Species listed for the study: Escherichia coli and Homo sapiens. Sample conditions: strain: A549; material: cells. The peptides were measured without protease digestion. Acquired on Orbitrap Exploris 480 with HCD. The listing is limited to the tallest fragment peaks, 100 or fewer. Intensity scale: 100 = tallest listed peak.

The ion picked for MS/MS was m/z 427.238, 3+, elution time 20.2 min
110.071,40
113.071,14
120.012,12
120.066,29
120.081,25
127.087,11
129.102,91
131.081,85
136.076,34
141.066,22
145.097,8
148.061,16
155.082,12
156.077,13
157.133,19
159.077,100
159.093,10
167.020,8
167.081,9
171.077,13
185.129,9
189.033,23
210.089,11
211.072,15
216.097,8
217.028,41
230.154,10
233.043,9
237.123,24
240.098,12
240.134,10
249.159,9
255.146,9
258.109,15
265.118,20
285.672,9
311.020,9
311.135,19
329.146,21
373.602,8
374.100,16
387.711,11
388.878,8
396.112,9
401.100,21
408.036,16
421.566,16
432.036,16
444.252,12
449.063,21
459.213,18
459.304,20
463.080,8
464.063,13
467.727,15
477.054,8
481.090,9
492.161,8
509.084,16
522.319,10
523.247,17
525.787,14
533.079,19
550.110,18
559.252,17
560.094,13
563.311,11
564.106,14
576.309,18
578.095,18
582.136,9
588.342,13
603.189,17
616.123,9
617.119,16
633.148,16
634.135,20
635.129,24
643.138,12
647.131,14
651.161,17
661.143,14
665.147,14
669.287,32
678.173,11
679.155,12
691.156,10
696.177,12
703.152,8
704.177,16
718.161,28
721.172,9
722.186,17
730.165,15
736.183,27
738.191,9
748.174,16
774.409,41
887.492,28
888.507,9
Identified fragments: y7 774.409, Imm-Y 136.076, y8 887.492, y4 459.304, y10++ 576.309, parent-NH3+++ 421.566, y9++ 525.787, y5 588.342, y8++ 444.252, y7++ 387.711, b5 563.311, b2 230.154, y5-H2O++ 285.672
Sequences that fit: {"KTYLGEEGKRV": "very likely"}
Elemental formula: C56H94N16O18; Calculated monoisotopic mass: 1278.6932 Da; Matched intensity: 13%; Bond coverage: 7 of 10; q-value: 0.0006; Neutral mass: 1278.692 Da